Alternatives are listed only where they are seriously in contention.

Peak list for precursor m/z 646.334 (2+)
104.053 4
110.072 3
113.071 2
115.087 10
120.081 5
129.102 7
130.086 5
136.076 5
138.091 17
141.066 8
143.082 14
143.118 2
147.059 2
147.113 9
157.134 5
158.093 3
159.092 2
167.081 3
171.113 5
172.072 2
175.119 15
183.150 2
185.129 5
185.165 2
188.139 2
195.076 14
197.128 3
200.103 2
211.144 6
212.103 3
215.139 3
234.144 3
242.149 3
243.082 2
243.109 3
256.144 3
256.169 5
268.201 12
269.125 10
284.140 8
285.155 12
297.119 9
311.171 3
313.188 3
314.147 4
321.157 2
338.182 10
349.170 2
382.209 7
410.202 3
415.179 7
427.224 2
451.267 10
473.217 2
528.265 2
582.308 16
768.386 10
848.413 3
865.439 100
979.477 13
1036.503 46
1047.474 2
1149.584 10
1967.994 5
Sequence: AALGNPWMIYR
Reliability: firm
Alternative assignments: n/a
Formula: C60H90N16O14S | Calculated mass: 1290.6543 Da | Intensity explained: 70% | Backbone bonds with an ion: 9 of 10 | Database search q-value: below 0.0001 | From protein: Probable tRNA-dihydrouridine synthase 1 (dus1, P37567) | Residues whose order the peaks leave open: none
Annotated peaks: 865.44 [y6], 1036.50 [y8], 582.31 [y4], 175.12 [y1], 143.08 [b2], 979.48 [y7], 285.16 [internal LGN], 768.39 [y5], 115.09 [a2], 269.13 [internal GNP], 451.27 [y3], 1149.58 [y9], 338.18 [y2], 284.14 [internal PW], 415.18 [internal PWM], 382.21 [internal LGNP], 157.13 [internal AL-CO], 171.11 [internal LG], 136.08 [Imm-Y], 185.13 [internal AL], 104.05 [Imm-M], 848.41 [y6-NH3], 256.14 [internal PW-CO], 212.10 [internal NP], 242.15 [internal ALG], 313.19 [b4], 410.20 [b5-NH3], 158.09 [y1-NH3], 172.07 [internal GN], 321.16 [y2-NH3], 159.09 [Imm-W], 528.27 [internal PWMI], 143.12 [internal LG-CO]

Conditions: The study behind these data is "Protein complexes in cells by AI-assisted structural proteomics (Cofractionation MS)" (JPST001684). The sample comes from Bacillus subtilis subsp. subtilis str. 168. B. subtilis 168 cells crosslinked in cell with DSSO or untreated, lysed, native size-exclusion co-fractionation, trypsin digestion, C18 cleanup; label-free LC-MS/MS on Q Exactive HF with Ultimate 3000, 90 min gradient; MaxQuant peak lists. Proteins were proteolysed with trypsin.